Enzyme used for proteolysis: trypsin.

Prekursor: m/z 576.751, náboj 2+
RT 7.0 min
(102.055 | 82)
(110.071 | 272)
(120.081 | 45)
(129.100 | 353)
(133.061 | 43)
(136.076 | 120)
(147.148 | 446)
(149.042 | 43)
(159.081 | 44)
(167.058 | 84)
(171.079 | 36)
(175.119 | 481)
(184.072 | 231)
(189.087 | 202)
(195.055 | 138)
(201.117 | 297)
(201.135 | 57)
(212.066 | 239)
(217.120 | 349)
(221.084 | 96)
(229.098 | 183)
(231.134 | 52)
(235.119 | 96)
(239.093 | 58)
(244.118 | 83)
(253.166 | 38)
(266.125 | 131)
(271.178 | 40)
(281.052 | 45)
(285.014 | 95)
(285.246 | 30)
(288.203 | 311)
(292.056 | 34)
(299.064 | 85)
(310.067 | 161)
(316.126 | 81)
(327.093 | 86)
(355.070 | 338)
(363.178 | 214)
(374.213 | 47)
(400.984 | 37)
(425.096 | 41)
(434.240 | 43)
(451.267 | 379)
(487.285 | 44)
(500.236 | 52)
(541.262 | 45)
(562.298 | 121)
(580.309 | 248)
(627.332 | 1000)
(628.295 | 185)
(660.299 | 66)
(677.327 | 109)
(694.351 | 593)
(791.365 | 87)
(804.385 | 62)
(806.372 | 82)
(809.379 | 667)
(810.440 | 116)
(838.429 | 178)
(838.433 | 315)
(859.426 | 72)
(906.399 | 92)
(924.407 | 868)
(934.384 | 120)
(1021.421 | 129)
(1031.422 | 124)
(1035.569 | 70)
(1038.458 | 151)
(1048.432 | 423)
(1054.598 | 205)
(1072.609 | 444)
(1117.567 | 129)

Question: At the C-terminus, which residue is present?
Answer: Arginine, written R.

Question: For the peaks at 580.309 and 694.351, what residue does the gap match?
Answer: The peaks are 114.042 apart, matching asparagine (N) with residue mass 114.043.

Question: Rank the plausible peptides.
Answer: NNDDNEYLR (confidence 99%)

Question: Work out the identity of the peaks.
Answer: 924.41 is y7; 809.38 is y6; 694.35 is y5; 175.12 is y1; 451.27 is y3; 288.20 is y2; 580.31 is y4; 212.07 is b2-NH3; 1038.46 is y8; 1021.42 is y8-NH3; 562.30 is y4-H2O; 136.08 is immonium Y; 677.33 is y5-NH3; 906.40 is y7-H2O; 791.37 is y6-H2O; 327.09 is b3-NH3; 102.06 is immonium E; 316.13 is a3; 434.24 is y3-NH3; 271.18 is y2-NH3

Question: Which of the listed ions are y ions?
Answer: y1, y2, y3, y4, y5, y6, y7 and y8.

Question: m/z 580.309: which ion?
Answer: Assignment for m/z 580.309: y4, i.e. the last 4 residues (EYLR), charge 1+.

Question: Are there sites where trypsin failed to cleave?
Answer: No missed cleavages.